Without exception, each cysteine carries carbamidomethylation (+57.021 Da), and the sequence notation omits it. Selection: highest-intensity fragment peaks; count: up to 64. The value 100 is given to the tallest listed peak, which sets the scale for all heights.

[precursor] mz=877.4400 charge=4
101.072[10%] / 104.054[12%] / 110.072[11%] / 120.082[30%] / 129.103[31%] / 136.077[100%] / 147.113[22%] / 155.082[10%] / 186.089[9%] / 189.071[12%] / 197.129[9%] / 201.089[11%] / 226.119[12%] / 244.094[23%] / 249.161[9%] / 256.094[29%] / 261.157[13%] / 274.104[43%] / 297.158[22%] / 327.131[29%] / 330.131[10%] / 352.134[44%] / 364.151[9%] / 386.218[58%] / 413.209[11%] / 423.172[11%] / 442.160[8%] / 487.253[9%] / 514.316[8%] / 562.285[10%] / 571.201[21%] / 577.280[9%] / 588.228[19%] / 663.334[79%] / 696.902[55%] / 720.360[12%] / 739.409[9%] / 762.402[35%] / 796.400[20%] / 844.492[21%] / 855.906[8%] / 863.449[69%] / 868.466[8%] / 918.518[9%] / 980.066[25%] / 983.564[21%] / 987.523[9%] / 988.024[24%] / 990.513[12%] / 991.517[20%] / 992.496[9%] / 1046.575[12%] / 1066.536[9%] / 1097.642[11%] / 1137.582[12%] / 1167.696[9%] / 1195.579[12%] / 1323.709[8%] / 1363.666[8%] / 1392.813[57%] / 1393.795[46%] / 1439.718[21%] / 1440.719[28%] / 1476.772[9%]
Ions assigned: 147.113 y1 +K, 261.157 y2 +N, 562.285 y5 +SDV, 663.334 y6 +T, 762.402 y7 +V, 863.449 y8 +T, 991.517 y9 +Q, 1439.718 y13, 720.360 y13 2+, 274.104 b3 +GDT, 588.228 b6 +ANE, 129.103 y1-H2O, 487.253 y9-H2O 2+, 256.094 b3-H2O, 327.131 b4-H2O, 442.160 b5-NH3, 571.201 b6-NH3, 1363.666 b25-H2O 2+, 577.280 int PFGFQ, 101.072 imm Q, 110.072 imm H, 120.082 imm F, 1440.719 y13 isotope
Leading candidate: GDTANEIGQVLHFENVKDVPFGFQTVTSDVNK with an M+1 precursor (75%) or GDTANEIGQVLHFEN[+0.9840]VKDVPFGFQTVTSDVNK (5%) or GDTANEIGQ[+0.9840]VLHFENVKDVPFGFQTVTSDVNK (5%)
Protein: Serpin B5 (SERPINB5, P36952)
Organism: Homo sapiens
Precursor neutral mass: 3505.731 Da (M+1 peak)

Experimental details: The biological material was derived from Homo sapiens. Sample details: strain: HMEC; material: cell line. Digested with trypsin. Fragmentation | HCD.